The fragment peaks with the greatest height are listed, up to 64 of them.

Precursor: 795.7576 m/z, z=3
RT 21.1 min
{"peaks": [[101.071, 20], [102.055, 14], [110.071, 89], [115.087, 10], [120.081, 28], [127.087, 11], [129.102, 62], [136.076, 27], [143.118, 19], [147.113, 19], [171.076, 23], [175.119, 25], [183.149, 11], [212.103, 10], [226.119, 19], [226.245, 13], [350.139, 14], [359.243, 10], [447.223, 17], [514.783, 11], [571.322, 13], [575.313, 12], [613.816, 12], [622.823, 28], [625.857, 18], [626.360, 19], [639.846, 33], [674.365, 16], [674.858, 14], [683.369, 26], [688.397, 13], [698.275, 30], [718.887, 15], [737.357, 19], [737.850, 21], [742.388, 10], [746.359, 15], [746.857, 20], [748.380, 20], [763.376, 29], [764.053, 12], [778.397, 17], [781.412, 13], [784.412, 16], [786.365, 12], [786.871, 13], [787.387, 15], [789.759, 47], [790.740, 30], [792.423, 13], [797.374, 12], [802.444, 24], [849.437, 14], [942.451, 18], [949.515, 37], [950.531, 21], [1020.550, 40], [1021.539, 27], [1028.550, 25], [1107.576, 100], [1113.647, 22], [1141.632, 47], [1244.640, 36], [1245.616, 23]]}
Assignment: RKGQETISQLHSAFNLSELAR - confident, 99%
Formula: C102H169N33O33 | Calculated monoisotopic mass: 2384.2561 Da | Error: -2.1 ppm | Share of listed intensity explained: 55% | Backbone bonds with an ion: 10 of 20 | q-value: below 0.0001 | Residues the ladder does not order: R1-Q9, S17-E18, L19-A20
Peaks accounted for: y10 at 1107.576, imm H at 110.071, p-H2O^3+ at 789.759, b10 at 1141.632, y9 at 1020.550, y8 at 949.515, y11 at 1244.640, b11^2+ at 639.846, imm F at 120.081, y11^2+ at 622.823, b12^2+ at 683.369, y1 at 175.119, b9 at 1028.550, y7 at 802.444, a10 at 1113.647, imm Q at 101.071, y14-NH3^2+ at 778.397, b12-H2O^2+ at 674.365, b13^2+ at 718.887, b15^2+ at 849.437, imm E at 102.055, b12-NH3^2+ at 674.858, b10^2+ at 571.322, y6 at 688.397, b14^2+ at 792.423, y11-H2O^2+ at 613.816, y5 at 575.313, b9^2+ at 514.783, y3 at 359.243

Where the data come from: Cleavage enzyme: trypsin. Spectrometer: Orbitrap Exploris 480.